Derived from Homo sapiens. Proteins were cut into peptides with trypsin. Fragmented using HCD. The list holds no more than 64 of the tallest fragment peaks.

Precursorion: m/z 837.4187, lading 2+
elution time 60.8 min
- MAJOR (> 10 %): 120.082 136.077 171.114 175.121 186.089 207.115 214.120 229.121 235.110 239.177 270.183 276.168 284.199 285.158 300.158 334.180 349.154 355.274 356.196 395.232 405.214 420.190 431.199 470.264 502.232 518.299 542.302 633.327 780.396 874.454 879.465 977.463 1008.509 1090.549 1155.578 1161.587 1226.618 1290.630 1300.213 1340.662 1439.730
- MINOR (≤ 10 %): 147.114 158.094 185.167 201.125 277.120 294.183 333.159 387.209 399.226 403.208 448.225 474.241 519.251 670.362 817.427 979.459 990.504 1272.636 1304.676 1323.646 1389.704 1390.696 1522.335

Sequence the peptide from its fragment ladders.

The precursor appears at m/z 837.4187 with charge 2+; its neutral mass is 1672.823 Da.

We read the y series from the C-terminus, starting from water plus a proton (19.018):
y1 175.121: +156.103 = R
y2 276.168: +101.047 = T
y3 405.214: +129.046 = E
y4 518.299: +113.085 = L/I
y5 633.327: +115.028 = D
y6 780.396: +147.069 = F
y7 879.465: +99.069 = V
y8 1008.509: +129.044 = E
y9 1155.578: +147.069 = F
y10 1226.618: +71.040 = A
y11 1340.662: +114.044 = N
y12 1439.730: +99.068 = V
Going from the last y ion to the whole peptide (MH+): 234.10 = a gap that may be A + Y, or F + S, or H + P (this step gives no order)

For the b series, read from the N-terminus and start from a proton (1.007):
b2 235.110: +234.103 = a gap that may be A + Y, or F + S, or H + P (this step gives no order)
b3 334.180: +99.070 = V
b4 448.225: +114.045 = N

Reading, N- to C-terminus: <gap 234.103>VNAFEVFDLETR (unresolved stretches are given as masses). Leu and Ile weigh the same, so both are written L.

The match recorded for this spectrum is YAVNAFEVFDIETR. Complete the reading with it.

Gap 234.103 -> YA (234.100)
The whole peptide comes to 1672.810 Da, against 1672.823 measured.

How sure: confident, 99%
Identified fragments: imm. F = 120.08, imm. Y = 136.08, y1-NH3 = 158.09, AV internal = 171.11, y1 = 175.12, NA internal = 186.09, EV-CO internal = 201.13, a2 = 207.12, VN internal = 214.12, EV internal = 229.12, b2 = 235.11, y2 = 276.17, FE internal = 277.12, AVN internal = 285.16, NAF internal = 333.16, b3 = 334.18, AVNA internal = 356.20, y3 = 405.21, b4-NH3 = 431.20, b4 = 448.23, b5-NH3 = 502.23, y4 = 518.30, y5 = 633.33, y6 = 780.40, y7 = 879.47, y8-H2O = 990.50, y8 = 1008.51, y9 = 1155.58, y10 = 1226.62, y11-NH3 = 1323.65, y11 = 1340.66, y12 = 1439.73